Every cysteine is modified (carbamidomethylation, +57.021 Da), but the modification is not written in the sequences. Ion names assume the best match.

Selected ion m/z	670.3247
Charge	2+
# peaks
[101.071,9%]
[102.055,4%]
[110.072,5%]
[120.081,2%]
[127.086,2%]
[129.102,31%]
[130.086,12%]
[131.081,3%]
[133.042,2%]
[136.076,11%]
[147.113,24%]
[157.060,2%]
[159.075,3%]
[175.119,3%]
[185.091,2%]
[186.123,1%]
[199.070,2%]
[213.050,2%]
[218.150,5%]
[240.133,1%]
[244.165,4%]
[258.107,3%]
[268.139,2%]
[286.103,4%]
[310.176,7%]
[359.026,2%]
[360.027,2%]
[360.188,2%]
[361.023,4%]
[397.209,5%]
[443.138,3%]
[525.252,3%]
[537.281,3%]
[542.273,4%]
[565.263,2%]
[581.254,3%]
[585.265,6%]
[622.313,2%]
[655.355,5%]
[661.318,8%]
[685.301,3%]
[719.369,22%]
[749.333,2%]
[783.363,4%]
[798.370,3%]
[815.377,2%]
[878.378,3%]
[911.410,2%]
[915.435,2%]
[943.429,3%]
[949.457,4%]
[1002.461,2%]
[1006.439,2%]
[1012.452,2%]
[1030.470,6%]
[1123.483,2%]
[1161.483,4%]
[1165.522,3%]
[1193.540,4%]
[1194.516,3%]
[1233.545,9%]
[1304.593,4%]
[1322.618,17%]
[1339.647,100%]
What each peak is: 147.113 = y1 +K, 310.176 = y2 +Y, 397.209 = y3 +S, 685.301 = y5 +CQ, 798.370 = y6 +I, 542.273 = b4, 655.355 = b5 +I, 815.377 = b6 +C, 943.429 = b7 +Q, 1030.470 = b8 +S, 1193.540 = b9 +Y, 129.102 = y1-H2O, 130.086 = y1-NH3, 268.139 = b2-NH3, 525.252 = b4-NH3, 1012.452 = b8-H2O, 101.071 = a1, 661.318 = precursor-H2O²⁺, 1339.647 = precursor, 102.055 = immonium E, 133.042 = immonium C(cam), 136.076 = immonium Y
Best match: QRQEICQSYK
Reliability: confident
Modified residues: only the fixed ones | Calculated mass: 1338.6350 Da | Error: -0.1 ppm | Bond coverage: 6 of 9 | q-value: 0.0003 | Protein match: Annexin (Anxa6, Q99JX6) | Location: 54-63 | Protein's organism: Mus musculus | Observed mass: 1338.635 Da | Residues whose order the peaks leave open: Q1-E4

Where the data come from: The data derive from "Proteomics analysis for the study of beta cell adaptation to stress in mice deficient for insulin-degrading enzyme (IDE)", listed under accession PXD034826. Species of origin: Mus musculus. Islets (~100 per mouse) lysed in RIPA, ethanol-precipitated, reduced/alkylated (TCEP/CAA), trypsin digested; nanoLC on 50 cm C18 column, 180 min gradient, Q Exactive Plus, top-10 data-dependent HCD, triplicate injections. Conditions of this sample: strain: NOD; material: pancreatic islets. The protein sample was treated with trypsin for digestion. Multiply charged fragments may be listed at their singly charged m/z, since the data were charge-deconvoluted.